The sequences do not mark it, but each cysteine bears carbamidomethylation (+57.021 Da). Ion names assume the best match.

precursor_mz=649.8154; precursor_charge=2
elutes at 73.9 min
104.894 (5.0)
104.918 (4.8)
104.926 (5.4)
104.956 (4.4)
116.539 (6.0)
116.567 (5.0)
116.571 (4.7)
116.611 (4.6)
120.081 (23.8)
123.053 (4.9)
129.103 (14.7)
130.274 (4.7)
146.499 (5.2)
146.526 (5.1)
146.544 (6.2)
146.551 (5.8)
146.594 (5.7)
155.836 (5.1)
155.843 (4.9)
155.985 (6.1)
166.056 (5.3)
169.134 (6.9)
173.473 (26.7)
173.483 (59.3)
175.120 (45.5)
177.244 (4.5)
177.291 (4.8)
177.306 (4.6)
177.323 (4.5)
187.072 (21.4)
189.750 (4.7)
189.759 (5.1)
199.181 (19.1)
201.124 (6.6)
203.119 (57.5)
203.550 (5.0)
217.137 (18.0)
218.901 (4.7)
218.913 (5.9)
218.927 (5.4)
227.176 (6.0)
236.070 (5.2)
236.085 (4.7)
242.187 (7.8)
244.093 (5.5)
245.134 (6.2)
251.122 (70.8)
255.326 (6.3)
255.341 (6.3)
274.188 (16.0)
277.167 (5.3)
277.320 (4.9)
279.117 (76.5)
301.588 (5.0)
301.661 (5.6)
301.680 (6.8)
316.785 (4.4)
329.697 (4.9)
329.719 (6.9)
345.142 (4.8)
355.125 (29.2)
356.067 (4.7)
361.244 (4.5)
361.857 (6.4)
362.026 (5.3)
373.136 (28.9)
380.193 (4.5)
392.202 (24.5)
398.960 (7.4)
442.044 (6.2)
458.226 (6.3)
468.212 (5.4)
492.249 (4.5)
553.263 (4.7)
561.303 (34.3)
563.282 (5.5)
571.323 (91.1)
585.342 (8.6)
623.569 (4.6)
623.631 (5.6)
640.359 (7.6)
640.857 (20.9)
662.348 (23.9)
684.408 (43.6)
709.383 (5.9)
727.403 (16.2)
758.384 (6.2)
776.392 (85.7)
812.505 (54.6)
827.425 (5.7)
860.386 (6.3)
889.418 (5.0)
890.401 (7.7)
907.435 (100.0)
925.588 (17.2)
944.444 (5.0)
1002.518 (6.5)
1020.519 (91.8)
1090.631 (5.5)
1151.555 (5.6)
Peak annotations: 175.12 (y1 +R); 274.19 (y2 +V); 561.30 (y5 +GTE); 662.35 (y6 +T); 776.39 (y7 +N); 907.44 (y8 +M); 1020.52 (y9 +L); 1151.56 (y10 +M); 279.12 (b2 +FM); 392.20 (b3 +L); 758.38 (y7-H2O); 889.42 (y8-H2O); 890.40 (y8-NH3); 251.12 (a2); 217.14 (int. ML-CO); 245.13 (int. ML); 120.08 (Imm-F)
Suggested sequence: FMLMNTGTEVR 0.99
Modified residues: none | Matched intensity: 42% | Backbone bonds with an ion: 8 of 10 | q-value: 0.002 | From protein: Glycerol kinase (glpK, Q726H4) | Residues: 268-278 | Measured neutral mass: 1297.616 Da | Specificity: one end was not made by the enzyme | Order not fixed by the main ion series: G7-E9

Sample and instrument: The sample derives from Nitratidesulfovibrio vulgaris str. Hildenborough. Digestion: trypsin. Peptides were fragmented with HCD and the spectra were recorded on Orbitrap Fusion.